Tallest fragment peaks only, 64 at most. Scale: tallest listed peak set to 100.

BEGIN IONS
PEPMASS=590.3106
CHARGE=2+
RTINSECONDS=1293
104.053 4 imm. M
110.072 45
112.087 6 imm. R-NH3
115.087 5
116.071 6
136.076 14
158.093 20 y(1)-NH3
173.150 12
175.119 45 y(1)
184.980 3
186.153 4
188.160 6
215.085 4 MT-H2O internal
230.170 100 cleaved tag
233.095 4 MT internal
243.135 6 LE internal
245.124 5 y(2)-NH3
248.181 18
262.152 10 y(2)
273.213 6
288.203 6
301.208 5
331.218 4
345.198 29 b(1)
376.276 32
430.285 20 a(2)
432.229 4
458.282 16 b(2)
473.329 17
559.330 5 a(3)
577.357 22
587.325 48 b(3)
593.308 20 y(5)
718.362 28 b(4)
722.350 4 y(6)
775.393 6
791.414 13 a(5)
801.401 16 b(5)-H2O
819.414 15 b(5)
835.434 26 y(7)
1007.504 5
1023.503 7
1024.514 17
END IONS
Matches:
* (tmt)-DLEMTVSR | 99%
Calculated monoisotopic mass: 1178.6168 Da
Explained intensity: 65%
Bond coverage: 7 of 7
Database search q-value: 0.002
Neutral mass: 1178.607 Da

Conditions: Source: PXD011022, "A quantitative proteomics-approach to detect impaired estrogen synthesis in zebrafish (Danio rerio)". The origin of the sample is Danio rerio. Conditions of this sample: material: testis; time: 21 days exposure. The digesting enzyme was trypsin. The data come from Q Exactive.